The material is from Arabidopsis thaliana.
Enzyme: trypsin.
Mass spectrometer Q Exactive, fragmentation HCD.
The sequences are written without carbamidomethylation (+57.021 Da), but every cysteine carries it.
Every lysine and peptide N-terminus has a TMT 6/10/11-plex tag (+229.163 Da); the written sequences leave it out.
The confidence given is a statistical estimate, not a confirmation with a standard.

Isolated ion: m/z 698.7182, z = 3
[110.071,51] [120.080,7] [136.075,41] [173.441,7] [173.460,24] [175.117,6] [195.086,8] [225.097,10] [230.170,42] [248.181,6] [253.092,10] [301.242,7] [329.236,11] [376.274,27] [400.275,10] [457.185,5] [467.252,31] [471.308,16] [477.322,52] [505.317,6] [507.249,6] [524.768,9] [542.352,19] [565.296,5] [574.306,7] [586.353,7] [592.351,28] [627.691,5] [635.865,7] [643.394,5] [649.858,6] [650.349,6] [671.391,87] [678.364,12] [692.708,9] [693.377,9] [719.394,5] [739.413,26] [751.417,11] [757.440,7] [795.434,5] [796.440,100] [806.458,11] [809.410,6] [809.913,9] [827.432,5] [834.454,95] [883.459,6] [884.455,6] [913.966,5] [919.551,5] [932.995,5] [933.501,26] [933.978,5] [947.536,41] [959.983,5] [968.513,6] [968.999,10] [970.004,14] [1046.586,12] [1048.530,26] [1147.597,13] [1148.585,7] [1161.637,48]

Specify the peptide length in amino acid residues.
15 residues in total.

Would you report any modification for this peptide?
Modifications to report: none.

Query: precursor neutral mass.
That works out to 2093.133 Da: (m/z − 1.00728) × 3.

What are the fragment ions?
376.274,y1 +K
477.322,y2 +T
592.351,y3 +D
739.413,y4 +F
796.440,y5 +G
933.501,y6 +H
467.252,y6^2
1048.530,y7 +D
524.768,y7^2
1147.597,y8 +V
574.306,y8^2
883.459,y14^2
329.236,b1 +V
400.275,b2 +A
471.308,b3 +A
542.352,b4 +A
671.391,b5 +E
834.454,b6 +Y
947.536,b7 +I
1161.637,b9 +VD
649.858,b10^2 +H
678.364,b11^2 +G
809.410,b13^2 +FD
565.296,y8-18^2
301.242,a1
643.394,a5
806.458,a6
919.551,a7
692.708,prec-18^3
195.086,int(HG)
225.097,int(DH-28)
253.092,int(DH)
457.185,int(DHGF)
110.071,immonium H
120.080,immonium F
136.075,immonium Y
230.170,cleaved tag
809.913,b13^2+i

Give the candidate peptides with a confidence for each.
  VAAAEYIVDHGFDTK 90%

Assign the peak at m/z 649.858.
The peak at m/z 649.858 is the ion b10^2, which here means the first 10 residues (VAAAEYIVDH), charge 2+.

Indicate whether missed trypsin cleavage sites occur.
None.